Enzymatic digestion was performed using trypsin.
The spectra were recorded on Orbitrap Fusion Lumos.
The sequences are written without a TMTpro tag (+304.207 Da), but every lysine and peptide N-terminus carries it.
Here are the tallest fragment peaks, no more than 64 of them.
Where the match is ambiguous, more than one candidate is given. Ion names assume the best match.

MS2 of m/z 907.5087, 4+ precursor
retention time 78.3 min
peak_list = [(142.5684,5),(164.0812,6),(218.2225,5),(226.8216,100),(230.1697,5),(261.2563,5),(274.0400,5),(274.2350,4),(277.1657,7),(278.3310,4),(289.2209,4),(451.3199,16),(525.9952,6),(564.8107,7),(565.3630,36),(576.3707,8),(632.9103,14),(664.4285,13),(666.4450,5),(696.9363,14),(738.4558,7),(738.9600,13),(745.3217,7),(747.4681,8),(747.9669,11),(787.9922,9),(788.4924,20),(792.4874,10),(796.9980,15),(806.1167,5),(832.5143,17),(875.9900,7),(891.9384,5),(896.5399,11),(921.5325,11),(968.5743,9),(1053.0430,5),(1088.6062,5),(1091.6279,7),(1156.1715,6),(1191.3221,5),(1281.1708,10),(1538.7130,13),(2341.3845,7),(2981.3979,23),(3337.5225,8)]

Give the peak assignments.
451.3199  y1
565.3630  y2
576.3707  b5^2
632.9103  b6^2
664.4285  y3
696.9363  b7^2
738.4558  b8-18^2
738.9600  b8-17^2
747.4681  b8^2
747.9669  b8^2+i
787.9922  b9-18^2
788.4924  b9-17^2
792.4874  y4
796.9980  b9^2
832.5143  b10^2
896.5399  b11^2
921.5325  y5
968.5743  b13^2
1088.6062  b15-17^2
1091.6279  y7

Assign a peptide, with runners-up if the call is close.
#1 KVSDLIQTVAQGSQEQSQGIEQVNK (prob. 99%)

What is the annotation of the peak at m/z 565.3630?
m/z 565.3630 is y2: the last 2 residues (NK), charge 1+.

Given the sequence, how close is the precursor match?
The calculated m/z comes out at 907.5097, for an error of -1.1 ppm.